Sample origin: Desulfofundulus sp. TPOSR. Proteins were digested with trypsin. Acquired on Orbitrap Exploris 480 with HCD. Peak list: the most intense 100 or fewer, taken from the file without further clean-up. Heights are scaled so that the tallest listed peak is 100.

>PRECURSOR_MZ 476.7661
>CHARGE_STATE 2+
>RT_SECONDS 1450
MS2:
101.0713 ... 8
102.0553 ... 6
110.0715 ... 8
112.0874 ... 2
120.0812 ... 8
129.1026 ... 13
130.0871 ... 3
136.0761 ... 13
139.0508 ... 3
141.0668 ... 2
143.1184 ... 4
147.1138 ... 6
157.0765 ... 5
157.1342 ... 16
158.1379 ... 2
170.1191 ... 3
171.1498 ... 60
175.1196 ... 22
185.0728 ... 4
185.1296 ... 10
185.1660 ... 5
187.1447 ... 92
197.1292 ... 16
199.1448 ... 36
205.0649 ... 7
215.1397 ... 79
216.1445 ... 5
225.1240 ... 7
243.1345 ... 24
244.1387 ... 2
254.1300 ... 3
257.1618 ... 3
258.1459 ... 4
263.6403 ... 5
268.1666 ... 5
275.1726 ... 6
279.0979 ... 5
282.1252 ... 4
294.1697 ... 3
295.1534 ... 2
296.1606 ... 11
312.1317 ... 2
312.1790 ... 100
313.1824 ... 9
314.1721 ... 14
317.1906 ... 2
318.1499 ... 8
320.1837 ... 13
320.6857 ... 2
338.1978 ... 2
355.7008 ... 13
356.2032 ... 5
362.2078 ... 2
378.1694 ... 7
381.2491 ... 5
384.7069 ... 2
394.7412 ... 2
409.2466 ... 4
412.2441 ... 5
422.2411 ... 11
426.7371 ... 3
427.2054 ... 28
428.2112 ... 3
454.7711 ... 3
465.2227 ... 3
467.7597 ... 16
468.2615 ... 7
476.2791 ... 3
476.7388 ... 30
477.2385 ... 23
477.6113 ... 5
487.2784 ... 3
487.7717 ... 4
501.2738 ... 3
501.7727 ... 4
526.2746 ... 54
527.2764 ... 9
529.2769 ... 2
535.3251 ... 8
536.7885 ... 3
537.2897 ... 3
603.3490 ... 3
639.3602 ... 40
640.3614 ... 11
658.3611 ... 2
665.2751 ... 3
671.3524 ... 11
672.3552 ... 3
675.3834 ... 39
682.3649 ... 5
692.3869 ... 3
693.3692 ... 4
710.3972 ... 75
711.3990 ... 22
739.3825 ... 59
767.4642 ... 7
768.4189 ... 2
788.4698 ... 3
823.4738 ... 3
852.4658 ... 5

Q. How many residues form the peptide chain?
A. Number of residues: 8.

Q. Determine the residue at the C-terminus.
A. That is arginine (R).

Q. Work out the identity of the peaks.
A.
175.12  y1
312.18  y2
427.21  y3
526.27  y4
263.64  y4^2
639.36  y5
320.18  y5^2
710.40  y6
355.70  y6^2
823.47  y7
412.24  y7^2
243.13  b2
314.17  b3
294.17  y2-H2O
295.15  y2-NH3
692.39  y6-H2O
693.37  y6-NH3
225.12  b2-H2O
296.16  b3-H2O
409.25  b4-H2O
102.06  a1
215.14  a2
467.76  prec-H2O^2
157.13  internal LA-CO
185.13  internal LA
110.07  imm(H)
112.09  imm(R-NH3)
158.14  internal LA-CO+i
216.14  a2+i
244.14  b2+i
313.18  y2+i
320.69  y5^2+i
356.20  y6^2+i
428.21  y3+i
468.26  prec-H2O^2+i
527.28  y4+i
640.36  y5+i
711.40  y6+i

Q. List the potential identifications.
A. ELALVDHR, probability 99%

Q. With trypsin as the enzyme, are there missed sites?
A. None present.

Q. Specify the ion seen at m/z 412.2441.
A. The ion y7^2 accounts for m/z 412.2441: the last 7 residues (LALVDHR), charge 2+.

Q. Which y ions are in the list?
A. y1, y2, y3, y4, y5, y6 and y7.